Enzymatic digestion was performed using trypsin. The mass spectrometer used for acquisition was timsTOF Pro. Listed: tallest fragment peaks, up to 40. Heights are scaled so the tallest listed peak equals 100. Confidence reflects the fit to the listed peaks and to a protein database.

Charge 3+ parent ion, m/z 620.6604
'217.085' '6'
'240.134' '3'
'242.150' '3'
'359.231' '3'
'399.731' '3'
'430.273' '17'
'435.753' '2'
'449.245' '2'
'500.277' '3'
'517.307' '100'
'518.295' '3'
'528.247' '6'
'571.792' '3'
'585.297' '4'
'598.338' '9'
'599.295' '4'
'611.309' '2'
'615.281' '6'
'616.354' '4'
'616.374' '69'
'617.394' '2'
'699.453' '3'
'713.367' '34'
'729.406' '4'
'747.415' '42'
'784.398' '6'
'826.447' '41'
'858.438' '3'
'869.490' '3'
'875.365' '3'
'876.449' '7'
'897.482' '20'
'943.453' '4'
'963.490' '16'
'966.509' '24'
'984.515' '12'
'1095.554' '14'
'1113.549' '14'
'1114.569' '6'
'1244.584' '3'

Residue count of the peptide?
18 residues.

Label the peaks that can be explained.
{"b3": 242.150, "y4": 430.273, "b9^2": 449.245, "y5-NH3": 500.277, "y5": 517.307, "int. PMDLA": 528.247, "b6": 598.338, "int. PMDLAS": 615.281, "y6": 616.374, "b7": 713.367, "y7-H2O": 729.406, "y7": 747.415, "b8": 826.447, "y8-H2O": 858.438, "a9": 869.490, "y8": 876.449, "b9": 897.482, "y9": 963.490, "b10-H2O": 966.509, "b10": 984.515, "b11-H2O": 1095.554, "b11": 1113.549, "b12": 1244.584}

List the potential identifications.
AGLKPMDLASEMVSALAR 99%

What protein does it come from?
Ubiquinone biosynthesis protein COQ9 (CCNA_03405, A0A0H3CD66), residues 203 to 220.

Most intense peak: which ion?
The signal at m/z 517.307 is annotated y5: the last 5 residues (SALAR), charge 1+.